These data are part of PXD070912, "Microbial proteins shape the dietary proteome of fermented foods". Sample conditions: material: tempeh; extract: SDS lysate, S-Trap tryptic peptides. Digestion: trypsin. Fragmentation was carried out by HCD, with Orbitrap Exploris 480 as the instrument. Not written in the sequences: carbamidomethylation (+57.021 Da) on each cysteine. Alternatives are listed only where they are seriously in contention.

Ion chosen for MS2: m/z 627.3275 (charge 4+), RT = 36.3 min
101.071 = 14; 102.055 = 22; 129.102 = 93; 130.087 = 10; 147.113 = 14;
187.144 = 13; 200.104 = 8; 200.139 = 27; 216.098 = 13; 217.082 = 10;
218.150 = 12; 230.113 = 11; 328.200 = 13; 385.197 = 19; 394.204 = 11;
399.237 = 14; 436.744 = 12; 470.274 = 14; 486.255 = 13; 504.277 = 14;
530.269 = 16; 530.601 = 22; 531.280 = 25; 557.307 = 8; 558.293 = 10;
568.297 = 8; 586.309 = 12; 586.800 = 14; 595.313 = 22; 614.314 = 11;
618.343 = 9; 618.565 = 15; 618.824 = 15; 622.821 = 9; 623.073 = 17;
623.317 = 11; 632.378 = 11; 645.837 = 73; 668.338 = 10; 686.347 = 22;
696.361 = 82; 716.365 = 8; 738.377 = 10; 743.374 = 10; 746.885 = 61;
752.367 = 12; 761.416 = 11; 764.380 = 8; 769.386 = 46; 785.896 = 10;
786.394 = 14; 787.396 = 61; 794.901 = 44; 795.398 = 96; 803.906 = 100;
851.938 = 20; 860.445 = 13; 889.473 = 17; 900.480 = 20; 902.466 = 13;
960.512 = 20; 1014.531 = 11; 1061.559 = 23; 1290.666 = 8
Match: AKQAASETLNTTTQTAQEKSAQAK, very high, 99%
Mods: none; Elemental formula: C102H176N32O41; Measured neutral mass: 2505.281 Da
Fragment annotation: 101.07 (imm Q); 102.06 (imm E); 129.10 (y1-H2O); 130.09 (y1-NH3); 147.11 (y1); 200.10 (int QA); 200.14 (b2); 216.10 (int NT); 217.08 (int SE); 218.15 (y2); 230.11 (int TQ); 328.20 (b3); 385.20 (b8-H2O 2+); 394.20 (b8 2+); 399.24 (b4); 470.27 (b5); 504.28 (y5); 531.28 (y10 2+); 557.31 (b6); 558.29 (b11 2+); 586.31 (y11-H2O 2+); 586.80 (y11-NH3 2+); 595.31 (y11 2+); 622.82 (p-H2O 4+); 623.07 (p-NH3 4+); 632.38 (y6); 645.84 (y12 2+); 668.34 (b19 3+); 686.35 (b7); 696.36 (y13 2+); 738.38 (y14-NH3 2+); 746.89 (y14 2+); 761.42 (y7); 769.39 (b8-H2O); 787.40 (b8); 794.90 (y15-H2O 2+); 795.40 (y15-NH3 2+); 803.91 (y15 2+); 851.94 (y16-NH3 2+); 860.45 (y16 2+); 889.47 (y8); 900.48 (b9); 902.47 (y17-NH3 2+); 960.51 (y9); 1014.53 (b10); 1061.56 (y10); 1290.67 (y12)